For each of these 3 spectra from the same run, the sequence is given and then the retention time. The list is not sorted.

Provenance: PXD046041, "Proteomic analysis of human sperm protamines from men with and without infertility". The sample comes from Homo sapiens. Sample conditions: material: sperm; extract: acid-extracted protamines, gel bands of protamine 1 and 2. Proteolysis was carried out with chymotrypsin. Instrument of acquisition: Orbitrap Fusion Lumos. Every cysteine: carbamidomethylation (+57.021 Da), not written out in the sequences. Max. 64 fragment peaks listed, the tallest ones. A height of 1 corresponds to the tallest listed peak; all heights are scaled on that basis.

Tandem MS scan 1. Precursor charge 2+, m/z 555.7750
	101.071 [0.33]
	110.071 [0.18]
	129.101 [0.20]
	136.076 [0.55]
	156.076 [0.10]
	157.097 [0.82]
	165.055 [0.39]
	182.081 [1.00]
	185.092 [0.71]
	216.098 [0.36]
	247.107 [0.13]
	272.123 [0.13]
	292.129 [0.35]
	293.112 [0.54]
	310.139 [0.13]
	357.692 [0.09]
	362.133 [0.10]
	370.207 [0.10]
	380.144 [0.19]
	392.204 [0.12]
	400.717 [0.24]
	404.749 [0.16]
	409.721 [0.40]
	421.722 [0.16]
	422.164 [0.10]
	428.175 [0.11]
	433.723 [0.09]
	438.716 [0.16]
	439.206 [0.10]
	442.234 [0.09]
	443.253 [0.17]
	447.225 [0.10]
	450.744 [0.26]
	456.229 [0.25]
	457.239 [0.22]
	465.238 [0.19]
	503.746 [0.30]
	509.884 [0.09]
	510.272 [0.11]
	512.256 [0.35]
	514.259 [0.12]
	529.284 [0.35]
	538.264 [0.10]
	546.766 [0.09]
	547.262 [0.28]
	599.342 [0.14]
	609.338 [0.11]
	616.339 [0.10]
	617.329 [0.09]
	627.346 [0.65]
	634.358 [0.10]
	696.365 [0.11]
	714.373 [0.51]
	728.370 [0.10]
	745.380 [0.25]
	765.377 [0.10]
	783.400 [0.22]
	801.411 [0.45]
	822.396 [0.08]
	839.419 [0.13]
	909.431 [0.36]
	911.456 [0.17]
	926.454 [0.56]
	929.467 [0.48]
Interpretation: SPSGKGISSQY 99%
What each peak is: imm. Q (101.071), imm. Y (136.076), a2 (157.097), y1 (182.081), b2 (185.092), internal-SQ (216.098), b3 (272.123), y2-H2O (292.129), y2-NH3 (293.112), y2 (310.139), b8 2+ (357.692), internal-PSGK (370.207), y3-NH3 (380.144), b9-H2O 2+ (392.204), b10-H2O 2+ (456.229), b5 (457.239), b10 2+ (465.238), y10-NH3 2+ (503.746), y10 2+ (512.256), b6 (514.259), precursor-H2O 2+ (546.766), precursor-NH3 2+ (547.262), b7-H2O (609.338), b7 (627.346), b8-H2O (696.365), b8 (714.373), y7-NH3 (765.377), b9-H2O (783.400), b9 (801.411), y8-NH3 (822.396), y8 (839.419), y9-NH3 (909.431), b10-H2O (911.456), y9 (926.454), b10 (929.467)
Retention time: 13.3 min

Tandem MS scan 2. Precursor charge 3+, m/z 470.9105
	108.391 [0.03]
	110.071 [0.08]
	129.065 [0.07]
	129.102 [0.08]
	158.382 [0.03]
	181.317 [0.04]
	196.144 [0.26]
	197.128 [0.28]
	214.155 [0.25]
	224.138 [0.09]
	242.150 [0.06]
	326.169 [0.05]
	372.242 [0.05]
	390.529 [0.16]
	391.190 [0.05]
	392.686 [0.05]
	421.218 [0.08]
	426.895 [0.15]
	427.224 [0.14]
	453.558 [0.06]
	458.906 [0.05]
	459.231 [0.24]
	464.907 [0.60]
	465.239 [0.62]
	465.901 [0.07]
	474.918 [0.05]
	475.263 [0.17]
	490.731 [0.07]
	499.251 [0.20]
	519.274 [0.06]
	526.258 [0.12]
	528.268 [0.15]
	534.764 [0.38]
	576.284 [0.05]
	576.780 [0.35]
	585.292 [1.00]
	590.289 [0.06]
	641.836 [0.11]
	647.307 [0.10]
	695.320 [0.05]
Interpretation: QITAGRHGDSVRN 99%
What each peak is: imm. H (110.071), internal-AG (129.065), a2 (214.155), b2-H2O (224.138), b2 (242.150), b3-NH3 (326.169), y11 3+ (390.529), y7 2+ (392.686), precursor-H2O 3+ (464.907), precursor-NH3 3+ (465.239), y4 (475.263), y9-NH3 2+ (490.731), y9 2+ (499.251), y10-NH3 2+ (526.258), y10 2+ (534.764), y11-H2O 2+ (576.284), y11-NH3 2+ (576.780), y11 2+ (585.292), y5 (590.289), y12 2+ (641.836), y6 (647.307)
Retention time: 11.1 min

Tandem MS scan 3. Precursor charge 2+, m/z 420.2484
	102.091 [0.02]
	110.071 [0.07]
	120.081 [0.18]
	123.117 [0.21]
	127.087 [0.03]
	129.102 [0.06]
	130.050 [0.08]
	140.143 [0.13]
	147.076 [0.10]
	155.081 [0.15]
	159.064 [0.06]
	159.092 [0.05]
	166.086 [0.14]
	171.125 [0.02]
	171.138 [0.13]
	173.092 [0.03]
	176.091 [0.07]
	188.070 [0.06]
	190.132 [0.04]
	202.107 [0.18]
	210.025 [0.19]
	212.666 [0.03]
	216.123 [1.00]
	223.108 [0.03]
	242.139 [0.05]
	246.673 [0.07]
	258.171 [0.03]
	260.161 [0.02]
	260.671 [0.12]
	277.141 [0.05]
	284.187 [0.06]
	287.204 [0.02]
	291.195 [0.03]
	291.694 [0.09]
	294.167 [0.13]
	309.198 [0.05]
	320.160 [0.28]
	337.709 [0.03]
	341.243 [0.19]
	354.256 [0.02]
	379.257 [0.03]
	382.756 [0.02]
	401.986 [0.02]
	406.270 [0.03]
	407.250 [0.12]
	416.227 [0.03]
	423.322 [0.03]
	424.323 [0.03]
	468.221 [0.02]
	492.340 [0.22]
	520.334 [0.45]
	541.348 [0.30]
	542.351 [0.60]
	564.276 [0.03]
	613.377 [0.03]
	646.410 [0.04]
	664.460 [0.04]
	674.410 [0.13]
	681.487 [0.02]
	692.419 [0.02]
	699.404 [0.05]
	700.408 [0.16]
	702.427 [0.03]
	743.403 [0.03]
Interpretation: HRIIPGF 98%
What each peak is: imm. H (110.071), imm. F (120.081), y1 (166.086), y2 (223.108), b4 2+ (260.671), b2-NH3 (277.141), b2 (294.167), b5 2+ (309.198), y3 (320.160), b6 2+ (337.709), a3 (379.257), b3 (407.250), a4 (492.340), b4 (520.334), a6 (646.410), b6 (674.410), y6 (702.427)
Retention time: 18.0 min